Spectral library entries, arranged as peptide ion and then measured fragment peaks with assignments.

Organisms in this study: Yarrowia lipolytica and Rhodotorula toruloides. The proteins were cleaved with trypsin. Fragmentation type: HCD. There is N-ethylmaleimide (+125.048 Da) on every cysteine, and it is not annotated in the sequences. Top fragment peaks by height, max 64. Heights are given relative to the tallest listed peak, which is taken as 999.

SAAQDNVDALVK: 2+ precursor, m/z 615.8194
BEGIN PEAKS
129.10 / 68 y1-18
130.09 / 79 y1-17
131.08 / 385 a2
147.11 / 207 y1
159.08 / 411 b2
171.35 / 51
178.33 / 150
179.32 / 45
183.08 / 63
185.09 / 100
200.10 / 247 internal AQ
211.69 / 48
230.11 / 253 b3
246.18 / 119 y2
247.14 / 82
300.37 / 51
358.17 / 57 b4
359.26 / 71 y3
430.30 / 126 y4
492.26 / 266 y9-18^2
499.42 / 52
501.27 / 128 y9^2
519.27 / 69
519.76 / 63
528.27 / 184 y10-17^2
536.79 / 112 y10^2
545.33 / 243 y5
586.85 / 79
644.40 / 92 y6
758.44 / 233 y7
873.47 / 999 y8
984.50 / 238 y9-17
1001.52 / 343 y9
1072.56 / 294 y10
1232.45 / 62
END PEAKS
Match confidence: 99%

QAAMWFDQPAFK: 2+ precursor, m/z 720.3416
BEGIN PEAKS
110.07 / 36
115.97 / 34
120.08 / 117 imm(F)
126.05 / 34
129.10 / 93 y1-18
130.09 / 53 y1-17
134.88 / 35
136.07 / 52
147.11 / 109 y1
155.08 / 95
159.09 / 162 imm(W)
172.11 / 154 a2
178.32 / 314
183.08 / 70 b2-17
187.09 / 43
200.10 / 253 b2
215.14 / 147
227.10 / 220
253.13 / 81 b3-18
254.11 / 77 b3-17
271.14 / 235 b3
294.18 / 79 y2
309.15 / 186
316.16 / 59 internal PAF
318.13 / 62 internal MW
340.19 / 84
375.24 / 51
385.15 / 102 b4-17
402.60 / 54
462.27 / 332 y4
511.24 / 79 y8-17^2
550.26 / 70
571.23 / 164 b5-17
573.31 / 155 y5-17
590.33 / 143 y5
598.81 / 332
629.18 / 52
699.41 / 121
700.42 / 128
703.91 / 57
705.35 / 212 y6
711.34 / 999 parent-18^2
852.42 / 701 y7
960.40 / 86 b8-18
1038.50 / 752 y8
1049.57 / 69
1099.49 / 218
1128.50 / 60 b10-18
1169.54 / 315 y9
1196.62 / 111
1240.58 / 418 y10
END PEAKS
Match confidence: 99%

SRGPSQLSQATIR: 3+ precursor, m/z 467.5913
BEGIN PEAKS
148.22 / 55
157.13 / 35
171.15 / 224
175.12 / 146 y1
185.13 / 38
185.61 / 53
199.14 / 97
216.10 / 66 internal SQ
227.11 / 41 b2-17
242.63 / 86
244.14 / 42 b2
251.64 / 76
275.64 / 53
285.67 / 80 y5-18^2
288.20 / 54 y2
289.64 / 129
298.15 / 140 b6-18^2
298.64 / 86 b6-17^2
301.16 / 46 b3
307.16 / 78 b6^2
325.67 / 143
329.68 / 51 y6-17^2
332.18 / 59
338.19 / 40 y6^2
341.19 / 185
346.18 / 46
349.70 / 82
354.69 / 63 b7-18^2
355.18 / 60 b7-17^2
363.70 / 71 b7^2
375.21 / 101
389.25 / 219 y3
398.21 / 73 b4
406.72 / 36
407.21 / 83 b8^2
412.19 / 35
450.24 / 35
455.91 / 105
458.20 / 52
460.29 / 567 y4
461.59 / 136 parent-18^3
485.25 / 155 b5
502.27 / 80
513.28 / 36
570.33 / 60 y5-18
571.32 / 130 y5-17
585.31 / 97 a6
588.35 / 588 y5
613.31 / 863 b6
621.32 / 171
650.34 / 102
657.37 / 67 y12^2
658.35 / 107 y6-17
675.38 / 999 y6
698.39 / 133 a7
700.34 / 41
726.39 / 224 b7
735.37 / 299
749.40 / 53
770.45 / 41 y7-18
788.46 / 286 y7
795.41 / 85 b8-18
813.42 / 80 b8
834.43 / 68
END PEAKS
Match confidence: 99%

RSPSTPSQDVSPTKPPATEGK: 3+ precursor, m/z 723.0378
BEGIN PEAKS
114.73 / 32
115.23 / 34
121.59 / 40
129.10 / 184 y1-18
134.11 / 39
141.51 / 37
178.32 / 77
204.13 / 186 y2
327.20 / 169 internal PTK
332.82 / 60
350.18 / 62 y7^2
414.23 / 71 y8^2
428.18 / 171 internal PSQD
478.72 / 180 b9^2
513.28 / 431 y10^2
529.27 / 383 b5
556.80 / 240 y11^2
571.78 / 90 b11^2
602.31 / 64 y6
606.34 / 173 y12^2
681.36 / 74 y7-18
699.37 / 999 y7
713.36 / 102 b7
717.03 / 340 parent-18^3
725.86 / 79 b14-18^2
796.36 / 53
819.93 / 75 y16^2
839.89 / 186
841.42 / 124 b8
896.91 / 82
956.44 / 849 b9
982.48 / 243 b19^2
1025.56 / 542 y10
1055.51 / 277 b10
1112.59 / 398 y11
1142.54 / 422 b11
1340.64 / 77 b13
END PEAKS
Match confidence: 99%